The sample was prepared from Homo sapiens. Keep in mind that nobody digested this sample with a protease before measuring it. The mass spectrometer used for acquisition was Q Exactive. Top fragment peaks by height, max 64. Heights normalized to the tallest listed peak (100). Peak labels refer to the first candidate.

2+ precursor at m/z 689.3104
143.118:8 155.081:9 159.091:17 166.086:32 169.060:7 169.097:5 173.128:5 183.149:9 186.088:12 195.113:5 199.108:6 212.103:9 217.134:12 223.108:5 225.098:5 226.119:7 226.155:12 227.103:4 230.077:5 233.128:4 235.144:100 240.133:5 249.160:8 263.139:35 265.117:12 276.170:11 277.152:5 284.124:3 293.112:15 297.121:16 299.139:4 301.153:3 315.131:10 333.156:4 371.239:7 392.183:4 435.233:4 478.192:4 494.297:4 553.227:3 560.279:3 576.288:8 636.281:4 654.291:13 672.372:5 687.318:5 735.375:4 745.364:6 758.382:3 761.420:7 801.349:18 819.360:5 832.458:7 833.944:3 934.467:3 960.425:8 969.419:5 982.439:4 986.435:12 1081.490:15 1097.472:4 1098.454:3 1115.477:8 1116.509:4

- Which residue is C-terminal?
  F (phenylalanine).

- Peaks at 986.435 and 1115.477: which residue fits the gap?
  The step is 129.042; glutamate (E) has residue mass 129.043 and matches it.

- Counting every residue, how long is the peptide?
  It contains 11 residues.

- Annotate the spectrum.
  - y1 +F, 166.086
- y5, 654.291
- y6 +F, 801.349
- y8 +GQ, 986.435
- y9 +E, 1115.477
- b2 +VY, 263.139
- b3 +E, 392.183
- b9, 1081.490
- y5-H2O, 636.281
- y8-NH3, 969.419
- y9-H2O, 1097.472
- y9-NH3, 1098.454
- a2, 235.144
- int(GQ), 186.088
- int(DN), 230.077
- int(YE-CO), 265.117
- int(FK), 276.170
- int(YE), 293.112
- int(EGQ-H2O), 297.121
- int(EGQ), 315.131
- int(GQF), 333.156
- int(YEGQ), 478.192

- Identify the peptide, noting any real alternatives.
  VYEGQFKDNMF, probability 99%

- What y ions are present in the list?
  y1, y5, y6, y8 and y9.

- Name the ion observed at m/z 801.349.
  The ion at m/z 801.349 is y6, corresponding to the last 6 residues (FKDNMF), charge 1+.

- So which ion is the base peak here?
  The signal at m/z 235.144 corresponds to a2, namely the first 2 residues (VY), charge 1+, minus CO.